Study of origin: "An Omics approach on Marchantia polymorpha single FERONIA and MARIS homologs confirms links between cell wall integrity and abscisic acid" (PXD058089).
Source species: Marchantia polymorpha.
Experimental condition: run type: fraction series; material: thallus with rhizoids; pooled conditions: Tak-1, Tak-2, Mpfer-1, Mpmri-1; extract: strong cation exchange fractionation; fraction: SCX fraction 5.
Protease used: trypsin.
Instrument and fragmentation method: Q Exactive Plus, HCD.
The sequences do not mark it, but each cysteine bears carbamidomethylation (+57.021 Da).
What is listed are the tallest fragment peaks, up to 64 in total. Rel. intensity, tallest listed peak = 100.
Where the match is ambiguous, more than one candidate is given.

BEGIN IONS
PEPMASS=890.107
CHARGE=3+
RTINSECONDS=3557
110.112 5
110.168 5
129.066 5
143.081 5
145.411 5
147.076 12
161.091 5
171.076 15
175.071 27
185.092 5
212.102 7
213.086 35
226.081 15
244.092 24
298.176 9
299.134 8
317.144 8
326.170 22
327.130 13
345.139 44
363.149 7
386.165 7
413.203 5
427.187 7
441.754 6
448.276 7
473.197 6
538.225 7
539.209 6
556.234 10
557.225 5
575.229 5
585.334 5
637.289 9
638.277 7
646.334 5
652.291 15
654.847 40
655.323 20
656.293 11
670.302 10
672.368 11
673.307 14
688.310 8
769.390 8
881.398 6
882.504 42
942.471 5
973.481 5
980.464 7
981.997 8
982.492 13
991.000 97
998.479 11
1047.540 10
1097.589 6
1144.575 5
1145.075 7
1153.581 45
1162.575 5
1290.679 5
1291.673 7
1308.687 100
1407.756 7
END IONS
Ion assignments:
mz,ion
1308.687,y12
991.000,y19++
1153.581,y22++
345.139,b4-H2O
882.504,y8
654.847,y12++
213.086,internal PD
175.071,b2
244.092,b3-H2O
326.170,internal PDI
982.492,y19-NH3++
147.076,a2
672.368,y6
670.302,b7-H2O
1047.540,y20++
298.176,internal IPS
299.134,internal PNS
688.310,b7
981.997,y19-H2O++
1145.075,y22-NH3++
386.165,internal PSSN
212.102,internal PN
363.149,b4
1291.673,y12-H2O isotope
448.276,y4
1407.756,y13
441.754,y8++
1097.589,y10
473.197,internal PSSNS
1290.679,y12-H2O
585.334,y5
413.203,internal DIPS
942.471,y18++
646.334,y12-NH3++
1144.575,y22-H2O++
575.229,b6
185.092,internal PS
Peptide call: SSSTPDIPSSNSTVPNSQPISHSTLK, good, 90%
Molecular formula: C111H182N32O44 | Monoisotopic mass: 2667.2988 Da | Matched intensity: 75% | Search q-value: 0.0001 | Species: Marchantia polymorpha | Measured neutral mass: 2667.299 Da